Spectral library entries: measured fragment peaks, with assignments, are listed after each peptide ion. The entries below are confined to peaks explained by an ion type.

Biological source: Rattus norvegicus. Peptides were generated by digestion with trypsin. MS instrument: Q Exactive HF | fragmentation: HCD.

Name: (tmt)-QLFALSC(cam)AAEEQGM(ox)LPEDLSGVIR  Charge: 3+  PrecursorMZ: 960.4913
175.119: 117 <y1>
201.088: 61 <int(AE)>
205.064: 67 <int(GM(ox))>
272.125: 54 <int(AAE)>
288.203: 135 <y2>
333.123: 48 <int(QGM(ox))>
342.131: 48 <int(PED)>
444.294: 101 <y4>
471.312: 52 <b2>
493.272: 67 <y9^2+>
531.325: 123 <y5>
618.384: 115 <b3>
644.411: 144 <y6>
689.420: 259 <b4>
759.437: 98 <y7>
802.505: 309 <b5>
888.478: 49 <y8>
889.537: 136 <b6>
985.534: 999 <y9>
1049.566: 91 <b7>
1098.619: 187 <y10>
1120.605: 163 <b8>
1191.644: 191 <b9>
1238.678: 117 <y12-CH4SO>
1302.677: 158 <y12>
1320.689: 128 <b10>
1430.734: 53 <y13>
1449.723: 93 <b11>
How sure: 99%

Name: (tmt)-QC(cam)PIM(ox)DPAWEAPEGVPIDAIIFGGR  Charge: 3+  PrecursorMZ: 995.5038
159.092: 562 <W immonium>
169.097: 75 <int(PA)>
227.103: 155 <int(PE)>
284.124: 325 <int(DPA)>
289.162: 79 <y3>
316.130: 106 <int(WE)>
358.229: 61 <b1>
383.193: 193 <int(PEGV)>
387.168: 67 <int(AWE)>
436.230: 79 <y4>
484.220: 86 <int(PAWE)>
518.262: 174 <b2>
549.313: 75 <y5>
728.401: 192 <b4>
733.436: 207 <y7>
848.466: 101 <y8>
875.433: 150 <b5>
926.461: 131 <b6-CH4SO>
990.460: 452 <b6>
1058.601: 999 <y10>
1158.548: 527 <b8>
1214.699: 140 <y12>
1344.624: 88 <b9>
1440.788: 674 <y14>
1473.684: 111 <b10>
1511.834: 83 <y15>
1544.709: 165 <b11>
How sure: 99%

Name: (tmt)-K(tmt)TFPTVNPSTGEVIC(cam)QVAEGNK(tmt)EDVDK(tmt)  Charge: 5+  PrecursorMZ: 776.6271
102.056: 83 <E immonium>
133.043: 101 <C(cam) immonium>
230.171: 89 <intact tag>
289.096: 179 <int(C(cam)Q)>
376.276: 213 <y1>
491.302: 94 <y2>
566.861: 144 <b6^2+>
590.371: 94 <y3>
623.883: 589 <b7^2+>
681.887: 382 <y8^2+>
705.399: 74 <y4>
715.927: 168 <b9^2+>
746.408: 330 <y9^2+>
757.445: 75 <b10-H2O^2+>
766.449: 117 <b10^2+>
781.926: 999 <y10^2+>
794.961: 125 <b11^2+>
831.461: 386 <y11^2+>
859.482: 851 <b12^2+>
886.980: 119 <y12-NH3^2+>
895.493: 267 <y12^2+>
909.016: 575 <b13^2+>
965.560: 222 <b14^2+>
975.506: 426 <y13^2+>
1032.050: 187 <y14^2+>
1246.761: 87 <b7>
How sure: 99%

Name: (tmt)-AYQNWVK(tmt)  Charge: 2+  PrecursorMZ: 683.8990
136.076: 142 <Y immonium>
230.171: 999 <intact tag>
273.214: 134 <a1>
301.209: 319 <b1>
376.276: 720 <y1>
464.271: 172 <b2>
475.346: 210 <y2>
592.333: 146 <b3>
674.887: 112 <precursor-H2O^2+>
675.391: 229 <precursor-NH3^2+>
706.378: 154 <b4>
775.469: 165 <y4>
892.454: 168 <b5>
903.533: 92 <y5>
991.525: 153 <b6>
1066.592: 156 <y6>
How sure: 99%